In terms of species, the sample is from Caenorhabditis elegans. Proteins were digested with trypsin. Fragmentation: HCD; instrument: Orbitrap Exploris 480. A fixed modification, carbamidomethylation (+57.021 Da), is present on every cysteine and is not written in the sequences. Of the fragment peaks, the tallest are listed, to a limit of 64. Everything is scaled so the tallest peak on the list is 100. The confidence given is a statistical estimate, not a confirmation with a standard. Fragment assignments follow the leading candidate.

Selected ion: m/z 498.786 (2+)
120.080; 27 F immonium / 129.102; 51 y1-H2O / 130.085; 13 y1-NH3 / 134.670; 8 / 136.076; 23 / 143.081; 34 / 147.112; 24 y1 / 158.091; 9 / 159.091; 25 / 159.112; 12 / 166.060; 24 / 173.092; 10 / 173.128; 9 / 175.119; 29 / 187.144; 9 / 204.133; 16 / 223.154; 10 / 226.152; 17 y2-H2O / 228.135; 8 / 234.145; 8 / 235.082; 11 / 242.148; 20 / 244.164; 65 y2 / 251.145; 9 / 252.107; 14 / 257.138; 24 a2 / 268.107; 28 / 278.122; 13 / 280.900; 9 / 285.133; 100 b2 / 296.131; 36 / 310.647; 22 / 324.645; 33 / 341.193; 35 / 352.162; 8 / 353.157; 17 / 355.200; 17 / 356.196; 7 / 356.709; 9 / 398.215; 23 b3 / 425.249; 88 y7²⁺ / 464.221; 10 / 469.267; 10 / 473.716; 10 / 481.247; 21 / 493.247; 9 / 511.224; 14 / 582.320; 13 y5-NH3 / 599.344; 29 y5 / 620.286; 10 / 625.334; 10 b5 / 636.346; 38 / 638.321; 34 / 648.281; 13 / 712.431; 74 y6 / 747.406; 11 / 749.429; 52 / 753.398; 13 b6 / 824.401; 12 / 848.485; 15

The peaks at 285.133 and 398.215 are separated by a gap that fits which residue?
Delta = 113.082; match: leucine or isoleucine (L/I) (residue mass 113.084).

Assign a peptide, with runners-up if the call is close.
FHIQVQPK (prob. 99%)

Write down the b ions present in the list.
b2, b3, b5 and b6.

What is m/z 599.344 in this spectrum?
m/z 599.344 is labelled y5, which refers to the last 5 residues (QVQPK), charge 1+.

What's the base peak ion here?
m/z 285.133: b2, the first 2 residues (FH), charge 1+.